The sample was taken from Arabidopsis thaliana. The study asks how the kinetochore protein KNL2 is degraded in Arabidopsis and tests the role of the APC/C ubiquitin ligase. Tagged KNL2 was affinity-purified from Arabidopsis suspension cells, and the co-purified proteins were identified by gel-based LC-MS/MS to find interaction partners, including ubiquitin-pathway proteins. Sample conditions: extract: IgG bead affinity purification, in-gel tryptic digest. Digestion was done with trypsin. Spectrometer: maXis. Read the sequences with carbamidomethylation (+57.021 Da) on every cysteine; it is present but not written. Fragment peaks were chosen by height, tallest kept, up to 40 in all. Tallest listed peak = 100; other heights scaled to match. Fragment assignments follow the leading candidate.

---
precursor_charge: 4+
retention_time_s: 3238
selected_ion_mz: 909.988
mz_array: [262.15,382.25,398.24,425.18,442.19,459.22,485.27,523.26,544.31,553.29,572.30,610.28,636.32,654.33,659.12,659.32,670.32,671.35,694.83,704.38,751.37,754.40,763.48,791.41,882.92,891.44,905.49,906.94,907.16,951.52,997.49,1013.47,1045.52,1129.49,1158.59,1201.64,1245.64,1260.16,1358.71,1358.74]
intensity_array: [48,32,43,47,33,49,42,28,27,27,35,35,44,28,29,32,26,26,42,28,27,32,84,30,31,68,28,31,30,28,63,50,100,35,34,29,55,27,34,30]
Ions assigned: -
Candidate: unassigned